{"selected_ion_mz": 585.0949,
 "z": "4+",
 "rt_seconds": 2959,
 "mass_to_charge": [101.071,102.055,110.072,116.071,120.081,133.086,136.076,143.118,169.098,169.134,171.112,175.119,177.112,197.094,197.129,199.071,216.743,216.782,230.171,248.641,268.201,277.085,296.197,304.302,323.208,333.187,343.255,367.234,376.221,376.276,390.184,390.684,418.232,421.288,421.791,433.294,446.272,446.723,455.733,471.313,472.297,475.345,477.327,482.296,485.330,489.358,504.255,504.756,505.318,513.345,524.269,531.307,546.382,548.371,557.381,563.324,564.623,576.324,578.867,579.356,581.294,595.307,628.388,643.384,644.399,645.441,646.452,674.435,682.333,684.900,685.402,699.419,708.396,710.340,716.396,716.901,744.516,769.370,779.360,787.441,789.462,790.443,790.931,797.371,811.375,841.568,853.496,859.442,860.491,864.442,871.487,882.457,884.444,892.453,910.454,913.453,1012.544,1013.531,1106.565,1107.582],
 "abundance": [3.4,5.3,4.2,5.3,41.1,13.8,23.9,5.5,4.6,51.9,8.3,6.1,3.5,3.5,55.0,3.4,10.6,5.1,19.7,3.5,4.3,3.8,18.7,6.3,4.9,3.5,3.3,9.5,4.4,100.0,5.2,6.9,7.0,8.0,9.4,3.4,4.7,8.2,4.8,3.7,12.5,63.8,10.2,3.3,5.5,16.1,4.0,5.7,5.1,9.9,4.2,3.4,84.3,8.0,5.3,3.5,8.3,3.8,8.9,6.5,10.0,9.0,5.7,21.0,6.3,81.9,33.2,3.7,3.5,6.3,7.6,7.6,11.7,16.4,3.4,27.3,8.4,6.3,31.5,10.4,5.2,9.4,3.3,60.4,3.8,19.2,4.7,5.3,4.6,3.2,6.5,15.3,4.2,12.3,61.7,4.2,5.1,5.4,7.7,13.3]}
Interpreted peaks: y1 (376.276), y2 (477.327), y3 (548.371), y4(2+) (323.208), b5(2+) (513.345), b6(2+) (578.867), b7(2+) (643.384), b8(2+) (716.901), b9(2+) (790.443), y4-NH3 (628.388), b8-NH3(2+) (708.396), Imm-E (102.055), Imm-F (120.081), tag ion (230.171)
Ranking:
1) (tmt)-K(tmt)VPELMEM(ox)FLPATK(tmt), probability 98%
PTMs: a TMT 6/10/11-plex tag on the N-terminus, a TMT 6/10/11-plex tag on K1, oxidation on M8 and a TMT 6/10/11-plex tag on K14; Formula: C99[13C]12H184N19[15N]3O27S2; Monoisotopic mass: 2336.3456 Da; Mass error: +2.1 ppm; Matched intensity: 21%; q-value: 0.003; Protein match: AP-1 complex subunit gamma (Ap1g1, A0A8I5Y697); Protein positions: 195-208; Observed mass: 2336.350 Da

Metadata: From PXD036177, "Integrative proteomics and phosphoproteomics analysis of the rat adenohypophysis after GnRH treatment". The sample was obtained from Rattus norvegicus. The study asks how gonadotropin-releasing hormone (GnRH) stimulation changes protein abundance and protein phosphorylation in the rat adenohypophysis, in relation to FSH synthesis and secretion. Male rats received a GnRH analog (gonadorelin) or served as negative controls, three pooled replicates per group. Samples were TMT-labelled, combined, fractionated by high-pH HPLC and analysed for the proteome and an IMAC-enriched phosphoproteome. Recorded for this sample: material: adenohypophysis; multiplexed conditions: negative control and GnRH (gonadorelin) treated. Protease for the digest: trypsin. Instrument and fragmentation method: Q Exactive HF, HCD.